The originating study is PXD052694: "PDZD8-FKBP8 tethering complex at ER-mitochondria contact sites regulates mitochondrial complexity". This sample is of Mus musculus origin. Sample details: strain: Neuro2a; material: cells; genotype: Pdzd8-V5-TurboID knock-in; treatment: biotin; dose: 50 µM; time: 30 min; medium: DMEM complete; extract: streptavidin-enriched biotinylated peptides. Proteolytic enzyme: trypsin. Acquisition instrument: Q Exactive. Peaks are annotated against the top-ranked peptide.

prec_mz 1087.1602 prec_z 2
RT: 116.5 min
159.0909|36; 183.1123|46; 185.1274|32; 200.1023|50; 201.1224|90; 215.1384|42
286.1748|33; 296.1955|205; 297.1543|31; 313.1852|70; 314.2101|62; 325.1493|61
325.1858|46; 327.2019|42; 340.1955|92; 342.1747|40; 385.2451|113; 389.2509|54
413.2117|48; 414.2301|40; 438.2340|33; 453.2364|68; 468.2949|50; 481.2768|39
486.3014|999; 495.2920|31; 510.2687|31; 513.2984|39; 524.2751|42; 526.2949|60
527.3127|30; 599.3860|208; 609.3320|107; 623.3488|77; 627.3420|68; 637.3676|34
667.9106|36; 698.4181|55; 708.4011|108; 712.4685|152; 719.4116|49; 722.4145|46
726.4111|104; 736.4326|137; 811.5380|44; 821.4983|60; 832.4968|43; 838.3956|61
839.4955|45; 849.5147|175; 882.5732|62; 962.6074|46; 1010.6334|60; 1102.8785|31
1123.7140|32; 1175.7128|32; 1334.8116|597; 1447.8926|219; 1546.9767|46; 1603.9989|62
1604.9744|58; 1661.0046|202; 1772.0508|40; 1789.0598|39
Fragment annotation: 183.1123: b2-H2O+, 201.1224: b2+, 296.1955: b3-H2O+, 314.2101: b3+, 385.2451: b4+, 468.2949: b5-H2O+, 486.3014: b5+, 599.3860: b6+, 712.4685: b7+, 1772.0508: y16-NH3+, 1789.0598: y16+
Best match: SLIATILYLITSIVVLVEGR
Estimated confidence: 70%
Observed mass: 2172.306 Da